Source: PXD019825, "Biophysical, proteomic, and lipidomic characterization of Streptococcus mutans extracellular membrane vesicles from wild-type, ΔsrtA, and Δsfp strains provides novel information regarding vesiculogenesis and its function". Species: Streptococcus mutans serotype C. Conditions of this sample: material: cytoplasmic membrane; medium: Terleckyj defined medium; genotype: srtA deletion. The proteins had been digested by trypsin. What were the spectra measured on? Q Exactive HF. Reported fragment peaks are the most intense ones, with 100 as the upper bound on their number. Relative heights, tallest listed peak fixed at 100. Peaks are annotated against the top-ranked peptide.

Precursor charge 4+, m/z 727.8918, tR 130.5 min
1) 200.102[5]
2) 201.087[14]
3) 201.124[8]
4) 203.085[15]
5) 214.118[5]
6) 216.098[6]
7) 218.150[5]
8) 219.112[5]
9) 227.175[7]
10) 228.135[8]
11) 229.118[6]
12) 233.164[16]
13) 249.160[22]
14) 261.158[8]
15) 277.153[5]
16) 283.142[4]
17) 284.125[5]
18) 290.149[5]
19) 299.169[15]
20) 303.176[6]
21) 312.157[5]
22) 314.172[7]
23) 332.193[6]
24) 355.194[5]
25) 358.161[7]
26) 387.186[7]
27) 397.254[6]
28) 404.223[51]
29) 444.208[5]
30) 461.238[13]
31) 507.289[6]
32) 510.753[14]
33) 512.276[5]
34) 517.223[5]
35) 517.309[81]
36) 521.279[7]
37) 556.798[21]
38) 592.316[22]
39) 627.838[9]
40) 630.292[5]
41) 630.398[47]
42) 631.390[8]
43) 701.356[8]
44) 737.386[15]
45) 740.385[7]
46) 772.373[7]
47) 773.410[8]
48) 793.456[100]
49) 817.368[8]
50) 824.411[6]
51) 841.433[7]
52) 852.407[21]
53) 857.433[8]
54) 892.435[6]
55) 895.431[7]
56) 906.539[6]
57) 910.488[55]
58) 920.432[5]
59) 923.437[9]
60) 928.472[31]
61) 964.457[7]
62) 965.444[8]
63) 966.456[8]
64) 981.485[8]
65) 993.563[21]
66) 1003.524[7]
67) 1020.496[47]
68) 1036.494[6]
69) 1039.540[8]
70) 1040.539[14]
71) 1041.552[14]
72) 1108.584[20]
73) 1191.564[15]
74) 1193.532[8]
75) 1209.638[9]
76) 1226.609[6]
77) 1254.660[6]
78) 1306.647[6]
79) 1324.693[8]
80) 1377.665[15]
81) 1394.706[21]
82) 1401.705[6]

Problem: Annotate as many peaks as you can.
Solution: 201.124 [internal-SL], 214.118 [internal-AAA], 216.098 [internal-NT], 219.112 [internal-AF], 227.175 [internal-IL], 228.135 [internal-IN], 233.164 [internal-FI-CO], 249.160 [internal-IY-CO], 261.158 [internal-FI], 277.153 [internal-IY], 290.149 [internal-AAF], 299.169 [b3], 303.176 [y2], 332.193 [internal-AFI], 355.194 [b7-NH3++], 387.186 [internal-DSLA], 404.223 [y3], 512.276 [b10-H2O++], 517.309 [y4], 521.279 [b10++], 556.798 [b11++], 592.316 [b12++], 627.838 [b13++], 630.398 [y5], 701.356 [b14++], 793.456 [y6], 824.411 [b8-NH3], 841.433 [b8], 906.539 [y7], 928.472 [b9], 993.563 [y8], 1041.552 [b10], 1108.584 [y9], 1209.638 [y10], 1254.660 [b13], 1306.647 [y11-NH3], 1394.706 [y12], 1401.705 [b14]

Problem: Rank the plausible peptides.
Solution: AINLKEGDSLAAAFIANTDSIYILTQR
Confidence: 99%
Alternatives: none close
Likely interfering peptide: AEIYTNDLGTDILIEDIPADYLDQAK (4+), giving 201.087 [b2], 218.150 [y2], 314.172 [b3], 852.407 [y7], 920.432 [b8], 923.437 [y8], 1020.496 [y9], 1193.532 [b11]